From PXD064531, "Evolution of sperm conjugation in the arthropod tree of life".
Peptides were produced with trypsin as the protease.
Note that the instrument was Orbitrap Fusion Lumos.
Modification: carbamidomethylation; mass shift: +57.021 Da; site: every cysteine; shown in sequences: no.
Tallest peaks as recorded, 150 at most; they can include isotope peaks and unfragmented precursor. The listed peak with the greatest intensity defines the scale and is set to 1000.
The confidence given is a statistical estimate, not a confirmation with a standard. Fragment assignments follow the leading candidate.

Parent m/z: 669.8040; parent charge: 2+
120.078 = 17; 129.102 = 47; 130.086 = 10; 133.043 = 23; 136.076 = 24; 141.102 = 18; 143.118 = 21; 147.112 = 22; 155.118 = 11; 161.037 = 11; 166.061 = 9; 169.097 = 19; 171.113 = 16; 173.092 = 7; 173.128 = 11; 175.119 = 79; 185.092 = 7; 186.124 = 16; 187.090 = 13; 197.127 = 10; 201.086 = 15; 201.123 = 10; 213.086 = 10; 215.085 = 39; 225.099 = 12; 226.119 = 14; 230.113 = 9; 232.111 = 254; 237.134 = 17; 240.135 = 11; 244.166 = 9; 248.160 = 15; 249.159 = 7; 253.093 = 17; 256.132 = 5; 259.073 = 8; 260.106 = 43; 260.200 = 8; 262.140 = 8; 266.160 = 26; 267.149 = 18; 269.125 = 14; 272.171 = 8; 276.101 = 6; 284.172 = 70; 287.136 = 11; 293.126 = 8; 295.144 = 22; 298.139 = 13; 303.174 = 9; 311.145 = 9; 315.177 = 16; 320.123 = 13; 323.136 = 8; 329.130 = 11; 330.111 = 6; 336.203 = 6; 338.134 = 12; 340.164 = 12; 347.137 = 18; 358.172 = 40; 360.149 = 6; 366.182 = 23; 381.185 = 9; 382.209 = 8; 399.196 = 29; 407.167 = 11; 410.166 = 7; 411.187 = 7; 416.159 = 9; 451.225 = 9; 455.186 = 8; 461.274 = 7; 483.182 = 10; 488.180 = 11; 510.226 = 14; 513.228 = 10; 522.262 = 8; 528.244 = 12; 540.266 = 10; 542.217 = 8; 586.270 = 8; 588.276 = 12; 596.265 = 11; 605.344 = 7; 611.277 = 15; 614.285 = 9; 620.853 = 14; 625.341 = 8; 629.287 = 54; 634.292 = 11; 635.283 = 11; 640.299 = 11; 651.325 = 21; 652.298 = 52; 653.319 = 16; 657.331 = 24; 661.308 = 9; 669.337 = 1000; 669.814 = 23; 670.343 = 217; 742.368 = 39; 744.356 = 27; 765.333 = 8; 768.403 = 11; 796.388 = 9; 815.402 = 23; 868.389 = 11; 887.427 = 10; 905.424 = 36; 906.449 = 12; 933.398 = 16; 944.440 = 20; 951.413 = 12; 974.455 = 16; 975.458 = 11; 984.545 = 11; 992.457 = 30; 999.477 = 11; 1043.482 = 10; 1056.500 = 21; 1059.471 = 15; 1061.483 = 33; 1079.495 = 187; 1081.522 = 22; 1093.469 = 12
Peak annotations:
y1 +K 147.112
y2 +H 284.172
y3 +D 399.196
y4 +E 528.244
y5 +T 629.287
y6 +I 742.368
y7 +Y 905.424
y8 +S 992.457
y9 +S 1079.495
b2 +CV 260.106
b3 +S 347.137
y1-H2O 129.102
y1-NH3 130.086
y2-H2O 266.160
y3-H2O 381.185
y4-H2O 510.226
y5-H2O 611.277
y7-H2O 887.427
y8-H2O 974.455
y9-H2O 1061.483
b3-H2O 329.130
b4-H2O 416.159
a1 133.043
a2 232.111
internal-DH-CO 225.099
internal-DH 253.093
internal-SSY-H2O 320.123
internal-SSY 338.134
internal-TEDH 483.182
immonium Y 136.076
y8-H2O 13C 975.458
Top candidate: CVSSYITEDHK
Confidence: firm
PTMs: only the fixed ones; Mass error: +1.0 ppm; Matched intensity: 31%; Cleavages seen: 9 of 10; Precursor neutral mass: 1337.593 Da